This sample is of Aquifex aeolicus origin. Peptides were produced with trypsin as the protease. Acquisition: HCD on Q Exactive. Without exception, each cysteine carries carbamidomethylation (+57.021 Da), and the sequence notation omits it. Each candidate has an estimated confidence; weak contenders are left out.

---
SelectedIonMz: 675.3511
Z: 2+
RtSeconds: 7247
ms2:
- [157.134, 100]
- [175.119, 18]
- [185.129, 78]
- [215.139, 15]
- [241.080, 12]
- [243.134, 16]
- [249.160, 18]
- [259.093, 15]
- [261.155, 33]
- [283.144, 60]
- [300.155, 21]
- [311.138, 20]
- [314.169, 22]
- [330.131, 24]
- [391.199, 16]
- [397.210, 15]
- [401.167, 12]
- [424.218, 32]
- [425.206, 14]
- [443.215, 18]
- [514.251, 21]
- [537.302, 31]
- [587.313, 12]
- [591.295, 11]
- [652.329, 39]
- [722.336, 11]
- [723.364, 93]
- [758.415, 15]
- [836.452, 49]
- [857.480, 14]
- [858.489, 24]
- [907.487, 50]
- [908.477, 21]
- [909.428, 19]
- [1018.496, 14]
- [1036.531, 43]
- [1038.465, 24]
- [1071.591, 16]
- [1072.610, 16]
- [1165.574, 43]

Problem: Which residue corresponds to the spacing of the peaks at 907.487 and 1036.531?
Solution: They sit 129.044 apart, and that matches glutamate (E) (residue mass 129.043).

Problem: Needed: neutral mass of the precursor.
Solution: It is 1348.688 Da, since (m/z − 1.00728) × 2 gives that value.

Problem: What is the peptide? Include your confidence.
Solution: ALEEAIADLYNK
Reliability: high
Other candidates: none in contention

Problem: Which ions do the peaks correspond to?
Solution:
261.155 y2
424.218 y3
537.302 y4
652.329 y5
723.364 y6
836.452 y7
907.487 y8
1036.531 y9
1165.574 y10
185.129 b2
314.169 b3
443.215 b4
514.251 b5
425.206 b4-H2O
908.477 b9-H2O
157.134 a2
215.139 internal-LE-CO
241.080 internal-EE-H2O
243.134 internal-LE
259.093 internal-EE
300.155 internal-IAD
330.131 internal-EEA
391.199 internal-LYN

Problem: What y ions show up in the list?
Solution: y2, y3, y4, y5, y6, y7, y8, y9 and y10.